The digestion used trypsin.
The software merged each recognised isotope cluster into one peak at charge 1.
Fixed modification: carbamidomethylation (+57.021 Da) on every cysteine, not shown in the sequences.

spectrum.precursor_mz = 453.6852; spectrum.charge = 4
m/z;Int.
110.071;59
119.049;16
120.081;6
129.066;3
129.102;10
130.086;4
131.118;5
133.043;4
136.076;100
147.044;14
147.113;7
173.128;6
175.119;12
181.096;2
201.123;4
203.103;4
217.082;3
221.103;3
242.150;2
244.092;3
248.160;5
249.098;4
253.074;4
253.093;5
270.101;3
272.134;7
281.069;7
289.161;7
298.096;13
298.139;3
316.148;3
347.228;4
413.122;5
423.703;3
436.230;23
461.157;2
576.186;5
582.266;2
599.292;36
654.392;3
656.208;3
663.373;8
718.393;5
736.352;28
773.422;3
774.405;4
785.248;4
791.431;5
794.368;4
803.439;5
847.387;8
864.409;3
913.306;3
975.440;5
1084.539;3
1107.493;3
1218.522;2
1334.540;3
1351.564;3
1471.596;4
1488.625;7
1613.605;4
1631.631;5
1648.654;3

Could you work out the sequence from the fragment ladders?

The 4+ precursor at m/z 453.6852 corresponds to a neutral mass of 1810.712 Da.

y ions, from the C-terminus, starting at water plus a proton (19.018):
y1 175.119: +156.101 = R
y2 289.161: +114.042 = N
y3 436.230: +147.069 = F
y4 599.292: +163.062 = Y
y5 736.352: +137.060 = H
y6 864.409: +128.057 = Q
y8 1107.493: +243.084 = tentatively D + Q, or E + N, or G + W, order unknown
y10 1351.564: +244.071 = tentatively D + E, or M(+15.99) + P, order unknown
y11 1488.625: +137.061 = H
y12 1648.654: +160.029 = C(+57.02)
Last y -> MH+ (whole peptide): 163.06 = Y

b ions in order from the N-terminus, measured from a proton (1.007):
b ion 461.157: +460.150 = a gap, left open
b ion 576.186: +115.029 = D

The complement of y 1107.493 lies 129.05 from b 576.186: E

Reading, N- to C-terminus: YCHDE[243.084]QHYFNR (unresolved stretches are given as masses).

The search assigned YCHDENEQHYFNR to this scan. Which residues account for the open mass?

- NE: calculated 243.086, observed 243.084
Total: 1810.712 Da calculated, 1810.712 Da from the precursor.

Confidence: 0.99
Labelled peaks:
y(1) 175.12
y(2) 289.16
y(3) 436.23
y(4) 599.29
y(5) 736.35
y(6) 864.41
y(8) 1107.49
y(10) 1351.56
y(11) 1488.63
y(12) 1648.65
b(3) 461.16
b(4) 576.19
y(2)-NH3 272.13
y(4)-NH3 582.27
y(6)-NH3 847.39
y(7)-H2O 975.44
y(9)-H2O 1218.52
y(10)-NH3 1334.54
y(11)-NH3 1471.60
y(12)-NH3 1631.63
int EN 244.09
int HD 253.09
int CH-CO 270.10
int CH 298.10
int CHD 413.12
imm. H 110.07
imm. F 120.08
imm. C(cam) 133.04
imm. Y 136.08